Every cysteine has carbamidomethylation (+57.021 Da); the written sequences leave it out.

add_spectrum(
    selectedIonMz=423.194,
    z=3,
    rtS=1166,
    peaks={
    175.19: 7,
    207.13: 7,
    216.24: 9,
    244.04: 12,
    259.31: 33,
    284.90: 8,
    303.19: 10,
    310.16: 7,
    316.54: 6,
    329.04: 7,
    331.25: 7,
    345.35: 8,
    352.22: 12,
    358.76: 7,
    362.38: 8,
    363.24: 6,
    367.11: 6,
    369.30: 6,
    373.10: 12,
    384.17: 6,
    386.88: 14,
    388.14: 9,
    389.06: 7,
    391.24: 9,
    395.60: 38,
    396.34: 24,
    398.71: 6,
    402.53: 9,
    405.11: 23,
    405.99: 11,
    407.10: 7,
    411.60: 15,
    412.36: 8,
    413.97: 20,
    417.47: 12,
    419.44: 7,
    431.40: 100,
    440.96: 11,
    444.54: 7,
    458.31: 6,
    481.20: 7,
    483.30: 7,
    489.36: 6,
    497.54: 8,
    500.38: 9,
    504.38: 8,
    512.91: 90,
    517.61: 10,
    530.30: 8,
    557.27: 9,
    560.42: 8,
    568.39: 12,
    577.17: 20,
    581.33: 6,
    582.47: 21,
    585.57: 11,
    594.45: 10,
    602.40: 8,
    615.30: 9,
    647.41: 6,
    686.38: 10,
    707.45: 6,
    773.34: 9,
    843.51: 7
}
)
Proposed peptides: {"NEYASADGRER": 0.99}
Modified residues: none
Elemental formula: C50H78N18O21
Theoretical neutral mass: 1266.5589 Da
Matched intensity: 45%
Bonds covered: 8 of 10
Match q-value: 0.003
Precursor neutral mass: 1266.560 Da
Fragment assignments: 175.19 = y1, 259.31 = y4 2+, 352.22 = y6 2+, 395.60 = y7 2+, 431.40 = y8 2+, 512.91 = y9 2+, 577.17 = y10 2+, 244.04 = b2, 405.11 = b8 2+, 386.88 = y7-H2O 2+, 216.24 = a2, 417.47 = precursor-H2O 3+

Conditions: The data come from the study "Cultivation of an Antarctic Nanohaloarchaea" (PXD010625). Experimental condition: run type: fraction series; organism: Candidatus Nanohaloarchaeum antarcticus with Halorubrum lacusprofundi (enrichment co-culture); material: cells (whole cell protein extract); extract: SDS-PAGE gel slice, in-gel trypsin digest; fraction: gel slice 52-95 kDa. For digestion, trypsin was used. The instrument was Orbitrap Fusion Lumos. Expect fragment mass errors of up to 0.5 m/z.